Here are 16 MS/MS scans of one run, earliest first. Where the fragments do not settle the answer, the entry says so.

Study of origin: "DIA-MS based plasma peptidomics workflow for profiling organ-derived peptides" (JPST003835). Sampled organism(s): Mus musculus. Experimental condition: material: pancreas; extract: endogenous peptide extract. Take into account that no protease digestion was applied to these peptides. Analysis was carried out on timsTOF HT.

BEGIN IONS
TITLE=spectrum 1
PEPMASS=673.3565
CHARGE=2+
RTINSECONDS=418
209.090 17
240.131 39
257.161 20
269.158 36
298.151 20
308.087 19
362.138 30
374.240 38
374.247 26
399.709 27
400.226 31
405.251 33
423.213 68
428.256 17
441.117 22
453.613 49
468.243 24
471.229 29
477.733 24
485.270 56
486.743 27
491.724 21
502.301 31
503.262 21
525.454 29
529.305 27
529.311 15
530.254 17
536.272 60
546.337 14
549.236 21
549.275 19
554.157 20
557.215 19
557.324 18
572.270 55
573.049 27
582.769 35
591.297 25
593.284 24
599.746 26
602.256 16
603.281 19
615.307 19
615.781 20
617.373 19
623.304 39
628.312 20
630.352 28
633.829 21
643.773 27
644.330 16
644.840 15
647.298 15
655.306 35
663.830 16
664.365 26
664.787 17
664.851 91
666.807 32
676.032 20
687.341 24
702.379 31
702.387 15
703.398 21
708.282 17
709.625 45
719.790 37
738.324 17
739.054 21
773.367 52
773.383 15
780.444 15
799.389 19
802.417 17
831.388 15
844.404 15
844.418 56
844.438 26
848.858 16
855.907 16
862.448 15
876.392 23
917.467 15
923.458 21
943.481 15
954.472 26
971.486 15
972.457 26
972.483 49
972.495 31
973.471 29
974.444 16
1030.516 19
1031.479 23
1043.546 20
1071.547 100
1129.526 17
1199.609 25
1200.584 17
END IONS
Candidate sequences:
  RISATDEAQVQK 99%
Modified residues: none; Organism: Mus musculus; Observed mass: 1344.698 Da
Interpreted peaks: 1071.547 = b10, 664.851 = precursor-NH3^2, 536.272 = b10^2, 485.270 = y4-NH3, 844.418 = b8, 972.483 = b9, 374.240 = y3, 502.301 = y4, 702.379 = y6, 486.743 = b9^2, 972.457 = y9-NH3, 954.472 = b9-H2O, 591.297 = b11-H2O^2, 1199.609 = b11, 477.733 = b9-H2O^2, 257.161 = y2-H2O, 1043.546 = a10, 799.389 = y7-H2O, 530.254 = y10-NH3^2, 644.330 = b6, 773.383 = b7, 529.311 = b5, 971.486 = y9-H2O

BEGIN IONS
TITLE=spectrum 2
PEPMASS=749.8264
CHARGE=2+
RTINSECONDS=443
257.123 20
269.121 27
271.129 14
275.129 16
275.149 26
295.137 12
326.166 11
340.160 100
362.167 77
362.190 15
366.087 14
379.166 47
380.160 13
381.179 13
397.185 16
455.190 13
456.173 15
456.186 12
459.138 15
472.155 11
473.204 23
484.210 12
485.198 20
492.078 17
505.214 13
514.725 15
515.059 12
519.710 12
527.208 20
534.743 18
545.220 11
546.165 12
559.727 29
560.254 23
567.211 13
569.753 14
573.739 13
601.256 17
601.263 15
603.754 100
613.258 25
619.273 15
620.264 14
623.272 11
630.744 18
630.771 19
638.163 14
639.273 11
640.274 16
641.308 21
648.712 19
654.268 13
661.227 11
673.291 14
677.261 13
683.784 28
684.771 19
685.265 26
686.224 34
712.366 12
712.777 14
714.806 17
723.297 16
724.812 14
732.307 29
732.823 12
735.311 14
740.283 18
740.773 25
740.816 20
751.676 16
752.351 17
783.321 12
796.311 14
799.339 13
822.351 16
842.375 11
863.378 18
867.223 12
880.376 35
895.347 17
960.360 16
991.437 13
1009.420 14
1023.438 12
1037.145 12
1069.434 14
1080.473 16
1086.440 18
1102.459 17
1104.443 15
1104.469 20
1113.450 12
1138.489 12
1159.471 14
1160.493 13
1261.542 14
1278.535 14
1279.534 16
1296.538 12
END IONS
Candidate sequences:
  GGPGAGPEQEEQSAGQ 90%
Modified residues: none; Organism: Mus musculus; Observed mass: 1497.638 Da
Interpreted peaks: 340.160 = b5, 362.167 = y4, 379.166 = b6-H2O, 880.376 = b10, 269.121 = b4, 473.204 = y5-NH3, 740.816 = precursor-H2O^2, 257.123 = y3-H2O, 1102.459 = y10, 601.256 = y6-H2O, 397.185 = b6, 1279.534 = b14-NH3 13C, 619.273 = y6, 1278.535 = b14-NH3, 1159.471 = y11, 1009.420 = b11, 623.272 = b8

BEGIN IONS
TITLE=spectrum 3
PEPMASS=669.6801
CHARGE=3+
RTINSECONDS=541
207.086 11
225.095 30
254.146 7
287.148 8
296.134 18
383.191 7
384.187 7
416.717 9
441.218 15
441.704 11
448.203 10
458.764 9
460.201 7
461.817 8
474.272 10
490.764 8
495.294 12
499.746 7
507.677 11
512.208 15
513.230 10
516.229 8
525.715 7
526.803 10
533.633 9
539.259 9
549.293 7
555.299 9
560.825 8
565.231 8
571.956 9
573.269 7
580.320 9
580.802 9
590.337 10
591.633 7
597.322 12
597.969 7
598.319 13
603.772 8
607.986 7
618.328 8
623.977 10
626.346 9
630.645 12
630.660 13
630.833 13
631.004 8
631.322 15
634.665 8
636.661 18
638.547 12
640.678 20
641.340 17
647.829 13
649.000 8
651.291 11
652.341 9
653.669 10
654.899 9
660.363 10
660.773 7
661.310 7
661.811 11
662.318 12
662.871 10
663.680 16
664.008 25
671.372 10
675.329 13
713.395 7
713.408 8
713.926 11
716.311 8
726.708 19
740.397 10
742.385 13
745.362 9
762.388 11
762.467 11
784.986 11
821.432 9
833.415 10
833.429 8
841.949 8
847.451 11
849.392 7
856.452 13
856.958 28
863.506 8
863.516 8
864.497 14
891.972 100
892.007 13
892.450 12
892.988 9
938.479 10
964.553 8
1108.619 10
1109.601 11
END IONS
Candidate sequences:
  SHADTATKSGSTTKNRFVV 90%
Modified residues: none; Organism: Mus musculus; Observed mass: 2006.018 Da
Interpreted peaks: 891.972 = y17^2, 225.095 = b2, 664.008 = precursor-NH3^3, 296.134 = b3, 663.680 = precursor-H2O^3, 512.208 = b5, 856.452 = y16^2, 598.319 = y11^2, 207.086 = b2-H2O, 441.704 = b9-NH3^2, 762.467 = y6, 847.451 = y16-H2O^2, 1108.619 = y10, 474.272 = y8-NH3^2, 513.230 = b11-H2O^2, 863.506 = y7, 565.231 = b6-H2O, 964.553 = y8

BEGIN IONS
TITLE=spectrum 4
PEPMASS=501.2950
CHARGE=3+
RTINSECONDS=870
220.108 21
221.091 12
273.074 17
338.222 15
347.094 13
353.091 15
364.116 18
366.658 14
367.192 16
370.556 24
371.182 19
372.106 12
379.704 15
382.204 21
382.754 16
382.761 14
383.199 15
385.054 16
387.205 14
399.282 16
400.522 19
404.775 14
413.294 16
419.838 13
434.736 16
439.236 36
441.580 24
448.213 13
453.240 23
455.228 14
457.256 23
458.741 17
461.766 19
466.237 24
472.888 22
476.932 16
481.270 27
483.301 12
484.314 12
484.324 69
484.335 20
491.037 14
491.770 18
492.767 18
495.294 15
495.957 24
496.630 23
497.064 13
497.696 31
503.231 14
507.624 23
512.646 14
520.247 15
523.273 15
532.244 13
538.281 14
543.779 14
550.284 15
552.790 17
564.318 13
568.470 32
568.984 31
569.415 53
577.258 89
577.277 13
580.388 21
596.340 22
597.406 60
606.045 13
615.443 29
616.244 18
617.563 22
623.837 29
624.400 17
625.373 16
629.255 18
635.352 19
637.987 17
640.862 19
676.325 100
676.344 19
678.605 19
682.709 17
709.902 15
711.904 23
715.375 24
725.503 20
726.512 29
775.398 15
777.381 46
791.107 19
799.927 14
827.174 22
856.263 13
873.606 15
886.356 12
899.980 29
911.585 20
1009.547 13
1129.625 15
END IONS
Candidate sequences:
  RTLLIKTVETRDG 99%
Modified residues: none; Organism: Mus musculus; Observed mass: 1500.863 Da
Interpreted peaks: 676.325 = y6, 577.258 = y5, 484.324 = b4, 597.406 = b5, 569.415 = a5, 777.381 = y7, 453.240 = y8^2, 580.388 = b5-NH3, 725.503 = b6, 495.294 = precursor-H2O^3, 404.775 = b7-H2O^2, 448.213 = y4

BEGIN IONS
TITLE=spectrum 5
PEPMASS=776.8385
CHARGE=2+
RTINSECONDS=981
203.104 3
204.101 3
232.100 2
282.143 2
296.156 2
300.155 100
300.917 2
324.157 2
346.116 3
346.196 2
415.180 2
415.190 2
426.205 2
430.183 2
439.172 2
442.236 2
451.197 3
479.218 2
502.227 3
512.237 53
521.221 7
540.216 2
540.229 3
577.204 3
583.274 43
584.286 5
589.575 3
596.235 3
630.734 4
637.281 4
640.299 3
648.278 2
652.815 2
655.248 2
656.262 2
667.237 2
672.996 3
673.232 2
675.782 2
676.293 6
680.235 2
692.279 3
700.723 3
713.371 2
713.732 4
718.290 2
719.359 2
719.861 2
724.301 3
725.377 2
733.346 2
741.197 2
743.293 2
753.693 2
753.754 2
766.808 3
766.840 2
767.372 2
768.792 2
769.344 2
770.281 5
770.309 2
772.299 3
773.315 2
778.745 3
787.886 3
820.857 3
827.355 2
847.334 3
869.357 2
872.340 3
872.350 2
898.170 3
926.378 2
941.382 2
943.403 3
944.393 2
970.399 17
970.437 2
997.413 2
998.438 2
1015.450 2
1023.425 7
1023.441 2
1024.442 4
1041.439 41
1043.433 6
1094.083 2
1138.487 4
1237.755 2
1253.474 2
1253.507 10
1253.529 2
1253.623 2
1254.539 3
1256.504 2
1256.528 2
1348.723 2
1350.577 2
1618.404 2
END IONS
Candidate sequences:
  TPPEDDSEVAPDPPS 99%
Modified residues: none; Organism: Mus musculus; Observed mass: 1551.662 Da
Interpreted peaks: 300.155 = y3, 512.237 = y5, 583.274 = y6, 1041.439 = b10, 970.399 = b9, 1253.507 = b12, 1023.425 = b10-H2O, 1138.487 = b11, 540.229 = b5, 203.104 = y2, 324.157 = internal PPE, 282.143 = y3-H2O, 415.180 = y4, 655.248 = b6, 673.232 = internal PEDDSE, 1350.577 = b13, 296.156 = b3

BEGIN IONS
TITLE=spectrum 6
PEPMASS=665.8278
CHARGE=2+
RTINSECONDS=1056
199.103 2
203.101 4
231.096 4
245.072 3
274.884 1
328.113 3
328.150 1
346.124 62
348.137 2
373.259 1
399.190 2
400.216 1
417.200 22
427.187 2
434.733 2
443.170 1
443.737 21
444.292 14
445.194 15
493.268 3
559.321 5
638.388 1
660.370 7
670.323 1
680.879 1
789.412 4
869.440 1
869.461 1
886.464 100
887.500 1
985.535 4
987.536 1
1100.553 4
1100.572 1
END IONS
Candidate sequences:
  TEDVPETDARVV 99%
Modified residues: none; Organism: Mus musculus; Observed mass: 1329.641 Da
Interpreted peaks: 886.464 = y8, 346.124 = b3, 417.200 = a4, 443.737 = y8^2, 445.194 = b4, 444.292 = y4, 660.370 = y6, 559.321 = y5, 985.535 = y9, 1100.553 = y10, 231.096 = b2, 789.412 = y7, 203.101 = a2, 493.268 = y9^2, 328.113 = b3-H2O, 427.187 = b4-H2O, 434.733 = y8-H2O^2, 373.259 = y3, 328.150 = internal PET, 869.440 = y8-NH3

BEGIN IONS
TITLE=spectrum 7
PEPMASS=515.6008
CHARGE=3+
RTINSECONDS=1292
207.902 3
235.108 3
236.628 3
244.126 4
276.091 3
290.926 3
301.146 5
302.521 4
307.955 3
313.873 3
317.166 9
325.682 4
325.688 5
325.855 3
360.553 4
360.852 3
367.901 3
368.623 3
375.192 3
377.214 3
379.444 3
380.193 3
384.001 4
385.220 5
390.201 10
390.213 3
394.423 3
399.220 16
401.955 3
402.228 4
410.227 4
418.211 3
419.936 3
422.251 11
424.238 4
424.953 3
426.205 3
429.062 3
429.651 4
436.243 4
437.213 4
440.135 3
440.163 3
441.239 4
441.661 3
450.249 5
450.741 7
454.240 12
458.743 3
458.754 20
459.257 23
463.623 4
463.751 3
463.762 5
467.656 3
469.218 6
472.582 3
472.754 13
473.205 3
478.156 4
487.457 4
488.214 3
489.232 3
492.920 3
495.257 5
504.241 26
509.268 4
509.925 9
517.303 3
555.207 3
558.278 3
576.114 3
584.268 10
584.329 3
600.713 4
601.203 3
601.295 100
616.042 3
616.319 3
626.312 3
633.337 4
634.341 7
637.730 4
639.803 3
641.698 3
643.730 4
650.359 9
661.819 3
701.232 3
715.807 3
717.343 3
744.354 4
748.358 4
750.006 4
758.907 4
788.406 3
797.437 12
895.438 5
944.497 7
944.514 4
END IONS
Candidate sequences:
  KVGHLDFFPNGGKE 90%
Modified residues: none; Organism: Mus musculus; Observed mass: 1543.781 Da
Interpreted peaks: 601.295 = y6, 504.241 = y5, 399.220 = b7^2, 472.754 = b8^2, 797.437 = b7, 454.240 = internal PNGGK, 422.251 = b4, 390.201 = y4, 584.268 = y6-NH3, 650.359 = b6, 509.925 = precursor-NH3^3, 317.166 = b6-NH3^2, 944.497 = b8, 301.146 = y6^2, 325.688 = b6^2, 895.438 = y8, 633.337 = b6-NH3, 748.358 = y7, 390.213 = b7-H2O^2, 626.312 = b12-H2O^2, 463.751 = b8-H2O^2

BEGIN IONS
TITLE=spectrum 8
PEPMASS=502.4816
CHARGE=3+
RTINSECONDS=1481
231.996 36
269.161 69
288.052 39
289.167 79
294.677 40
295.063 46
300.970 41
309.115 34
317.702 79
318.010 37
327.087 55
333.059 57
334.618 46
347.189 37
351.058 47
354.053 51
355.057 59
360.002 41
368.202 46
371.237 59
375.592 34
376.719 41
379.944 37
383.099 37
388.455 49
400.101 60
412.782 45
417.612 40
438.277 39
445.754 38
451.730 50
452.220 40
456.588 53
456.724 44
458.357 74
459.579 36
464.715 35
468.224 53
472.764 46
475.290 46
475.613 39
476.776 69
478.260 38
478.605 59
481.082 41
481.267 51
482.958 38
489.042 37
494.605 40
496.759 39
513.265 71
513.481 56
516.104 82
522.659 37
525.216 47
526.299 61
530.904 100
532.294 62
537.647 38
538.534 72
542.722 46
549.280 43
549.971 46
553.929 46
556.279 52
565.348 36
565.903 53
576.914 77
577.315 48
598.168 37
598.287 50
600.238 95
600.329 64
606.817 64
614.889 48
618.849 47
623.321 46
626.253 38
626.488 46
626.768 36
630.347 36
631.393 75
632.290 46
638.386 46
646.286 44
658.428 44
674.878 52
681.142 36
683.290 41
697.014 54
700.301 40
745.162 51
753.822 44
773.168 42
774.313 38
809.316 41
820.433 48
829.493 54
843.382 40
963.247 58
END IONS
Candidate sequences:
  GGDSDYDDDDDDDS 60%
Observed mass: 1504.423 Da
Interpreted peaks: no ion series assigned

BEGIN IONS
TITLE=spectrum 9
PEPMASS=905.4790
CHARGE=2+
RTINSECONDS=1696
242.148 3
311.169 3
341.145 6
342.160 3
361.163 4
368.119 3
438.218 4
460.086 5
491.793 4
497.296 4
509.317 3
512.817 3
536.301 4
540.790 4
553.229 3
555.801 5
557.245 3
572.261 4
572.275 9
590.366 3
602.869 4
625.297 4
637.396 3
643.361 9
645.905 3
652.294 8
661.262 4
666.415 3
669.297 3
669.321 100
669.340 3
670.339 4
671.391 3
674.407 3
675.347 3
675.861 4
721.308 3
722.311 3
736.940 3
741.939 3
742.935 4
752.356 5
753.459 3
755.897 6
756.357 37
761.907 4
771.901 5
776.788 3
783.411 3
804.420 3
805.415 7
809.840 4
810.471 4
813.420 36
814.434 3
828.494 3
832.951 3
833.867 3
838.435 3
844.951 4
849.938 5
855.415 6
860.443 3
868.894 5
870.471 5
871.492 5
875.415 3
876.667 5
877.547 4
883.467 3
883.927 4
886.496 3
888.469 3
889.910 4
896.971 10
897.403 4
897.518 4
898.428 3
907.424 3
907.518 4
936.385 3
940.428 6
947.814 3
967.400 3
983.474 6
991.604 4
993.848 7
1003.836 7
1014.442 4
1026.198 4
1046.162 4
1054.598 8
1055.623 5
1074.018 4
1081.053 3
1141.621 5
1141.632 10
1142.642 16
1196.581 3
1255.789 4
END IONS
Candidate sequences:
  LAPKGFGGVQVSPPNENV 90%
Modified residues: none; Observed mass: 1808.943 Da
Interpreted peaks: 669.321 = y6, 756.357 = y7, 813.420 = y16^2, 896.971 = precursor-NH3^2, 1141.632 = b12, 652.294 = y6-NH3, 1054.598 = b11, 341.145 = internal PNE, 983.474 = y9, 855.415 = y8, 755.897 = y15-H2O^2, 572.261 = y5, 671.391 = b7, 838.435 = b17-NH3^2, 804.420 = y16-H2O^2, 1196.581 = y12

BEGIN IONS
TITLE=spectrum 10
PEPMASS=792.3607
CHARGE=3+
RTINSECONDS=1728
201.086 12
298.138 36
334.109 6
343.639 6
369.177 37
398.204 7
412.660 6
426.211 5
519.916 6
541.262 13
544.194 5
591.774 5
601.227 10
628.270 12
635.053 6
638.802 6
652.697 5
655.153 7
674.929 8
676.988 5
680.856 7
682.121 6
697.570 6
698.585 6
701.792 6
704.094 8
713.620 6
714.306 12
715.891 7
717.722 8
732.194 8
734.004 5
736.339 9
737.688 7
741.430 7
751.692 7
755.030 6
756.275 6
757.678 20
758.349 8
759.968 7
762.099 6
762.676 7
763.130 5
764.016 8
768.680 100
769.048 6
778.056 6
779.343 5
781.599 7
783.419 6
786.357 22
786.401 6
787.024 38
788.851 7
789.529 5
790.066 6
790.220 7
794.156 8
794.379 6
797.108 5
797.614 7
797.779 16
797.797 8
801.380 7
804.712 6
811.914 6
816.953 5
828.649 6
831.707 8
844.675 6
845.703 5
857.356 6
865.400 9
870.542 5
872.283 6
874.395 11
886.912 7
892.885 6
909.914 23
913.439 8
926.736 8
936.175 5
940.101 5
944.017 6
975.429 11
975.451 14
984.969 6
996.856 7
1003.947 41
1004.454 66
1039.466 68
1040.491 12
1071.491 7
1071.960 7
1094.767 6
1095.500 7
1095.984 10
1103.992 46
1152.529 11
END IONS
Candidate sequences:
  APEAGMAEYLFDKHTLGHGDES 99%
Modified residues: none; Organism: Mus musculus; Observed mass: 2374.060 Da
Interpreted peaks: 768.680 = y21^3, 1039.466 = y19^2, 1004.454 = b19-H2O^2, 1103.992 = y20^2, 1003.947 = y18^2, 369.177 = b4, 298.138 = b3, 909.914 = y16^2, 786.357 = precursor-H2O^3, 628.270 = b7, 714.306 = y7, 975.429 = y17^2, 874.395 = y15^2, 1152.529 = y21^2, 601.227 = y6, 865.400 = y15-H2O^2, 801.380 = y14-NH3^2, 984.969 = b18^2, 544.194 = y5

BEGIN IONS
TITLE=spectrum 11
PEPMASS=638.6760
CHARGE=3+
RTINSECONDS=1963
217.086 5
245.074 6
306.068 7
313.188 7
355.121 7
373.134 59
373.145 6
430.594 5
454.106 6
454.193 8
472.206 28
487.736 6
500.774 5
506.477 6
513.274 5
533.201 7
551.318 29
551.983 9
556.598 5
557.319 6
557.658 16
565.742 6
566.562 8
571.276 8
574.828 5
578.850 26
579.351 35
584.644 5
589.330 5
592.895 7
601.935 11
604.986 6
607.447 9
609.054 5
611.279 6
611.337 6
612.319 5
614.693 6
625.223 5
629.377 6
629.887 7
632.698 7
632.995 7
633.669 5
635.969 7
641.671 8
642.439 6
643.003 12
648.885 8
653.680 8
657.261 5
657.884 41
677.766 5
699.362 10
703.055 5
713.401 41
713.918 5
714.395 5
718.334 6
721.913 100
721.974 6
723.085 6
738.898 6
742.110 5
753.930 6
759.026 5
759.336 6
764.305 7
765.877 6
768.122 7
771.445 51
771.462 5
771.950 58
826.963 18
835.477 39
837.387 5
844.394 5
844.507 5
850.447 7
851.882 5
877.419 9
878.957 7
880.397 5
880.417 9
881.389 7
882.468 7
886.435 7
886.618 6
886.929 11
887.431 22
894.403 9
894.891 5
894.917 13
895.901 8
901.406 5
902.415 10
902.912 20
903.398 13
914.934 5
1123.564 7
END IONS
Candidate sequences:
  DEQVQGTPSKAMLRLLQ 99%
Modified residues: none; Organism: Mus musculus; Observed mass: 1913.006 Da
Interpreted peaks: 721.913 = y13^2, 373.134 = b3, 771.950 = y14^2 13C, 771.445 = y14^2, 657.884 = y12^2, 713.401 = y13-NH3^2, 835.477 = y15^2, 579.351 = y10^2 13C, 472.206 = b4, 578.850 = y10^2, 826.963 = y15-NH3^2, 454.193 = b4-H2O, 571.276 = b11^2, 648.885 = y12-H2O^2, 632.995 = precursor-NH3^3, 355.121 = b3-H2O, 313.188 = internal PSK, 642.439 = y5, 245.074 = b2, 557.319 = y15^3, 629.377 = y11^2, 837.387 = b8-H2O, 844.507 = y7, 217.086 = a2

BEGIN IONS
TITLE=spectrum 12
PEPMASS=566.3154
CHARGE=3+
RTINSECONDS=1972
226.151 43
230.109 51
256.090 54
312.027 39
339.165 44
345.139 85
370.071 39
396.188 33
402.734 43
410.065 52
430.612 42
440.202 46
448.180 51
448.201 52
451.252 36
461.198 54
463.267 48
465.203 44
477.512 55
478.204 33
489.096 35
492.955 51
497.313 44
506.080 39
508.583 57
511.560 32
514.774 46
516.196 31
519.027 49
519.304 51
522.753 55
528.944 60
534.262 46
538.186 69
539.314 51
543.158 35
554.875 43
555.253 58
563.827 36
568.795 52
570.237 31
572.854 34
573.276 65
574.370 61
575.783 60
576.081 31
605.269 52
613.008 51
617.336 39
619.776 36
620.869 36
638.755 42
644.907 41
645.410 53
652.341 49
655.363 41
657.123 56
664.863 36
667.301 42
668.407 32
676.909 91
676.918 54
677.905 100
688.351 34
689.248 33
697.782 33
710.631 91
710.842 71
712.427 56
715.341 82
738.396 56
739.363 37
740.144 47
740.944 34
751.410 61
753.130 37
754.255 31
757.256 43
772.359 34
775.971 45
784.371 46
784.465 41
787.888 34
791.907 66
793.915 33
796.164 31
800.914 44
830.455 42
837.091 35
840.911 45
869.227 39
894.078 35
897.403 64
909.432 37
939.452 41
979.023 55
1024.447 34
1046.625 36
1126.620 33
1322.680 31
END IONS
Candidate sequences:
  (ac)-SSGALLPKPQM(ox)RGLLA 90%
Modified residues: acetylation on the N-terminus and oxidation on M11; Organism: Mus musculus; Observed mass: 1695.924 Da
Interpreted peaks: 676.909 = y12^2, 345.139 = b4, 712.427 = y13^2, 256.090 = b3-H2O, 645.410 = y12-CH4SO^2 13C, 644.907 = y12-CH4SO^2, 784.465 = y15^2, 451.252 = y8^2, 563.827 = y10^2, 740.944 = y14^2, 1126.620 = y10, 668.407 = y12-NH3^2

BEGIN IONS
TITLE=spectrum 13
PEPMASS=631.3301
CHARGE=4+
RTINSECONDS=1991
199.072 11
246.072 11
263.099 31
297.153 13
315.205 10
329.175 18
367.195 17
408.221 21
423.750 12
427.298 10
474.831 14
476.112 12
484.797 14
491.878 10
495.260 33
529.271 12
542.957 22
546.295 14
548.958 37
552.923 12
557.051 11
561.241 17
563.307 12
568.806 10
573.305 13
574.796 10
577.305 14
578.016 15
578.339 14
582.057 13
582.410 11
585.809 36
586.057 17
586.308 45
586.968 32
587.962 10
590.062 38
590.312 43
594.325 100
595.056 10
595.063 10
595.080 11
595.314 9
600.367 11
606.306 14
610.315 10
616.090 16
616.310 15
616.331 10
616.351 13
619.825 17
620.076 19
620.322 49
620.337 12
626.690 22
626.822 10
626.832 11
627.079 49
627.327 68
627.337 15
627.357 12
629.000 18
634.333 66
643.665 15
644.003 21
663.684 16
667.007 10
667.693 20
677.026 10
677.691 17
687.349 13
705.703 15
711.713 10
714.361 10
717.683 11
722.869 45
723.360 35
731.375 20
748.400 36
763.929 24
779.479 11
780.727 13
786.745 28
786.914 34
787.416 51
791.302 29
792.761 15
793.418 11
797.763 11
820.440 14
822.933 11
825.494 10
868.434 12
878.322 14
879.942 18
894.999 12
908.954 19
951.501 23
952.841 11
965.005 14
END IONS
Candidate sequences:
  RMGESDDSILRLAKADGIVSKNF 99%
Modified residues: none; Organism: Mus musculus; Observed mass: 2521.291 Da
Interpreted peaks: 594.325 = y5, 627.327 = precursor-NH3^4 13C, 787.416 = b14^2 13C, 627.079 = precursor-NH3^4, 722.869 = b13^2, 748.400 = b21^3, 786.914 = b14^2, 495.260 = y4, 586.968 = b16^3, 263.099 = y2-NH3, 791.302 = b7, 644.003 = b18^3 13C, 408.221 = y3, 879.942 = b16^2, 561.241 = b5, 643.665 = b18^3, 705.703 = b20^3, 578.016 = y16^3, 577.305 = y5-NH3, 878.322 = b8, 965.005 = b18^2, 687.349 = b12^2, 616.351 = y17^3, 626.832 = precursor-H2O^4, 315.205 = internal VSK, 714.361 = b13-NH3^2

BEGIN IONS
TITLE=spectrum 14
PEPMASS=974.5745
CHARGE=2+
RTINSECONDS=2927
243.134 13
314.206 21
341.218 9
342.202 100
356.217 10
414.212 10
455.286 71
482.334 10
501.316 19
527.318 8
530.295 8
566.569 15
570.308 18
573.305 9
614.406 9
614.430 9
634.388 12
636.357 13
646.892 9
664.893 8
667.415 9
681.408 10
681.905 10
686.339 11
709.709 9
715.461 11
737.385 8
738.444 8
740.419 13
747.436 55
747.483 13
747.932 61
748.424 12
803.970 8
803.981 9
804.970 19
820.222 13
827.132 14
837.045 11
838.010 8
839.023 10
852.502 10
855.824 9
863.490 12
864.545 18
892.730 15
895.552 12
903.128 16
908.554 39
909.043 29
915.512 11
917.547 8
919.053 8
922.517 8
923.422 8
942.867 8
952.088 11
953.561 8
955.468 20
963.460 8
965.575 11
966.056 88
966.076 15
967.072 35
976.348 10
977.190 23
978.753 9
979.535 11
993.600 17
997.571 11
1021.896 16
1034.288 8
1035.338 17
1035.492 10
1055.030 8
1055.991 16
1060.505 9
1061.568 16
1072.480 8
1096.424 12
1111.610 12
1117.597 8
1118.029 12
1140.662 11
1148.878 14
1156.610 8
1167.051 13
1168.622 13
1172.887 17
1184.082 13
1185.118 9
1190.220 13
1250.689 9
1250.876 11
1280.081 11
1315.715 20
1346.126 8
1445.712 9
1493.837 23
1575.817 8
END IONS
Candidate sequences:
  (ac)-SLVIPEKFQHILRVLN 99%
Modified residues: acetylation on the N-terminus; Observed mass: 1947.134 Da
Interpreted peaks: 342.202 = b3, 966.056 = precursor-NH3^2, 455.286 = b4, 747.932 = y12^2 13C, 747.436 = y12^2, 908.554 = b15^2, 1493.837 = y12, 314.206 = a3, 501.316 = y4, 864.545 = y7, 966.076 = precursor-H2O^2 13C, 243.134 = b2, 634.388 = y10^2, 965.575 = precursor-H2O^2, 614.406 = y5, 803.970 = y13^2

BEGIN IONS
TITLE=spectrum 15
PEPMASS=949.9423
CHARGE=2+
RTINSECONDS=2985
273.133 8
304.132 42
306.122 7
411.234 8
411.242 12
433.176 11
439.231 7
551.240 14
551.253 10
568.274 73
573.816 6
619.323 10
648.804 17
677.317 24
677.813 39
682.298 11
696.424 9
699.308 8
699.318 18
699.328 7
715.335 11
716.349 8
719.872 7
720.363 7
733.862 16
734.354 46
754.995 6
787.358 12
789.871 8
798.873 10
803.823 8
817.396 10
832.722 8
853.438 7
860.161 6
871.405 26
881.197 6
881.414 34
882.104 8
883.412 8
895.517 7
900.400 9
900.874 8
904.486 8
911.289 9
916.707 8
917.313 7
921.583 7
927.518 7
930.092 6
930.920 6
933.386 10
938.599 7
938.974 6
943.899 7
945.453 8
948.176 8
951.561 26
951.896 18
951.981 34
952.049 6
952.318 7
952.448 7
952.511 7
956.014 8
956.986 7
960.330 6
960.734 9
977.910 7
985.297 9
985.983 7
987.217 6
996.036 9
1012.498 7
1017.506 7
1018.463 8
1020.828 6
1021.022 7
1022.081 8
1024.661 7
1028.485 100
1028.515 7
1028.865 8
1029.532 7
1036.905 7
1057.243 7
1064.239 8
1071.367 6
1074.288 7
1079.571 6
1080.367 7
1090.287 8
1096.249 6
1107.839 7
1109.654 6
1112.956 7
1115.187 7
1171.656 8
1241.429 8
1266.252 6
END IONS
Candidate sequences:
  (pyro)-QTVGHLDFFPNGGIEMPG 90%
Modified residues: cyclisation to pyroglutamate on the N-terminus; Organism: Mus musculus; Observed mass: 1897.870 Da
Interpreted peaks: 1028.485 = b9, 568.274 = internal PNGGIE, 734.354 = b7, 304.132 = y3, 677.813 = b13^2 13C, 881.414 = b8, 871.405 = y9, 677.317 = b13^2, 648.804 = b12^2, 733.862 = b14^2, 433.176 = y4, 619.323 = b6, 789.871 = b15-NH3^2, 716.349 = b7-H2O, 1018.463 = y10, 439.231 = internal PNGGI

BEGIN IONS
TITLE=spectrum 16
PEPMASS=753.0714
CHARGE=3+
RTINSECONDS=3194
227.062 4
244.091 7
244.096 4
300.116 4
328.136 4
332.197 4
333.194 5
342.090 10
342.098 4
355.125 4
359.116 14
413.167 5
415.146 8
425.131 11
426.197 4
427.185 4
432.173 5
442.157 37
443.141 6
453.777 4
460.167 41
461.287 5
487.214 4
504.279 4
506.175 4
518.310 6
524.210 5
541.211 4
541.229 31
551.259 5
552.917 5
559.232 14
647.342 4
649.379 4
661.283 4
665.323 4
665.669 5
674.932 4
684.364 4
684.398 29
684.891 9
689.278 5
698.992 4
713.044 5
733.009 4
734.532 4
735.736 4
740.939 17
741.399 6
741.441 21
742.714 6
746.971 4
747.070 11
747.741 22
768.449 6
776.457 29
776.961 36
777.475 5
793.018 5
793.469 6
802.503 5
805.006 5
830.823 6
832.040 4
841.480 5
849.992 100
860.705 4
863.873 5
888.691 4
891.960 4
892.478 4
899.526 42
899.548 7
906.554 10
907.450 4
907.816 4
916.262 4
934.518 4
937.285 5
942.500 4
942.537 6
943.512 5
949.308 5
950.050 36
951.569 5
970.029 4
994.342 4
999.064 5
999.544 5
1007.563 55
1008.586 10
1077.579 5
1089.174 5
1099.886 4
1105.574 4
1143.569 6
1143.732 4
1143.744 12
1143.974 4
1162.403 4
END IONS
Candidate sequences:
  DQDTVFALANYILFKGKWK 99%
Modified residues: none; Observed mass: 2256.192 Da
Interpreted peaks: 849.992 = y14^2, 1007.563 = y17^2, 899.526 = y15^2, 460.167 = b4, 442.157 = b4-H2O, 950.050 = y16^2, 776.961 = y13^2 13C, 541.229 = b5-H2O, 776.457 = y13^2, 684.398 = y11^2, 741.441 = y12^2 13C, 740.939 = y12^2, 359.116 = b3, 559.232 = b5, 747.070 = precursor-H2O^3, 342.090 = b3-NH3, 906.554 = y7, 244.091 = b2, 518.310 = y4, 443.141 = b4-NH3, 793.469 = y6, 461.287 = y3, 999.064 = y17-NH3^2, 689.278 = b6-NH3, 841.480 = y14-NH3^2, 333.194 = y2, 432.173 = a4, 504.279 = internal NYIL, 332.197 = internal FAL, 453.777 = y7^2